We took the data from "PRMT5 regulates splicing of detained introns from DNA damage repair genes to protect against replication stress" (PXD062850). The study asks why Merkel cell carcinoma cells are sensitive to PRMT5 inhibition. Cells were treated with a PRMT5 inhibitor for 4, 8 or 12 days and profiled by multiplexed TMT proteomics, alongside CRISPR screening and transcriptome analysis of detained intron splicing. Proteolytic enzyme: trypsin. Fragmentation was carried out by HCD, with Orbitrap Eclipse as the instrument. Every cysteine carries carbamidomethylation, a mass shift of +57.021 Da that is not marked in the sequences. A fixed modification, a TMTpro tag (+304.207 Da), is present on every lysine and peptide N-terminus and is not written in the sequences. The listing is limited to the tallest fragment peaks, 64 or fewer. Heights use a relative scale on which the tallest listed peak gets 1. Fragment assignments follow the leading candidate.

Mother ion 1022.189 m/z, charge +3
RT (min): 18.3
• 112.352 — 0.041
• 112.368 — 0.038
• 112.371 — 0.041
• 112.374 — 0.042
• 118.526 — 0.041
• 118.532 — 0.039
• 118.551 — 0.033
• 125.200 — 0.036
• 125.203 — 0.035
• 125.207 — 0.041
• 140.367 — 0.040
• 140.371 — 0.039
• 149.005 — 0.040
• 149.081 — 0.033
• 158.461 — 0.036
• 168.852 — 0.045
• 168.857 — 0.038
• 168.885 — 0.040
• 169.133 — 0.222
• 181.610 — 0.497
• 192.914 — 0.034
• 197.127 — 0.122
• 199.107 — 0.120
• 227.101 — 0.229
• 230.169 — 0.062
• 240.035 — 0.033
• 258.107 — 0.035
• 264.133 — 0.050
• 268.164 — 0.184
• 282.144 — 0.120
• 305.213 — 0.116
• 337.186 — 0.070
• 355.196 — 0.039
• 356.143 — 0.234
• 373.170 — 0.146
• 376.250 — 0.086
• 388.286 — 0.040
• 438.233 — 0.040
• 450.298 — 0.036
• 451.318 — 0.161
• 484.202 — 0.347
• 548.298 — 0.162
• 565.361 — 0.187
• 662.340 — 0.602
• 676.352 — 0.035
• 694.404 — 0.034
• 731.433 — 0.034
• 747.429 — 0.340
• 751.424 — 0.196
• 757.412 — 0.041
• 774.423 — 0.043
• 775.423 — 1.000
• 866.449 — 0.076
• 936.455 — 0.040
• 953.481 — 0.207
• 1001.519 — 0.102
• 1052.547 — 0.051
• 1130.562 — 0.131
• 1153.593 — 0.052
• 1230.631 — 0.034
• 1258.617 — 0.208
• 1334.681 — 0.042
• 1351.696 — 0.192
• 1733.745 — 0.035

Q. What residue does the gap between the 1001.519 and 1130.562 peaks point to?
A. Taking the difference yields 129.043, in agreement with glutamate (E), residue mass 129.043.

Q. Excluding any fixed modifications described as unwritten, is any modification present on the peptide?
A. No, there is none to report.

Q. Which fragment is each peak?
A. {"y1 +K": 451.318, "y2 +N": 565.361, "y3 +E": 694.404, "y4 +G": 751.424, "y5 +D": 866.449, "y6 +S": 953.481, "y7 +V": 1052.547, "y8 +T": 1153.593, "y10 +PT": 1351.696, "y10^2": 676.352, "b1 +A": 376.250, "b3 +GD": 548.298, "b4 +N": 662.340, "b5 +I": 775.423, "b7 +PE": 1001.519, "b8 +E": 1130.562, "b9 +Q": 1258.617, "y6-17": 936.455, "y10-17": 1334.681, "b5-18": 757.412, "a5": 747.429, "a9": 1230.631, "int. PV-28": 169.133, "int. PV": 197.127, "int. TP": 199.107, "int. PE": 227.101, "int. EQ": 258.107, "int. PVA": 268.164, "int. PVAS": 355.196, "int. PEE": 356.143, "int. PEEQ": 484.202, "tag ion": 305.213}

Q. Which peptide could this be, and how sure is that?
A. {"AGDNIPEEQPVASTPTTVSDGENK": "99%"}

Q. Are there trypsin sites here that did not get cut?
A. No site was missed.

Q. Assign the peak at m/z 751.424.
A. m/z 751.424: y4, the last 4 residues (GENK), charge 1+.

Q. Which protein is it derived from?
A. Thioredoxin-related transmembrane protein 2 (TMX2, Q9Y320), residues 270 to 293.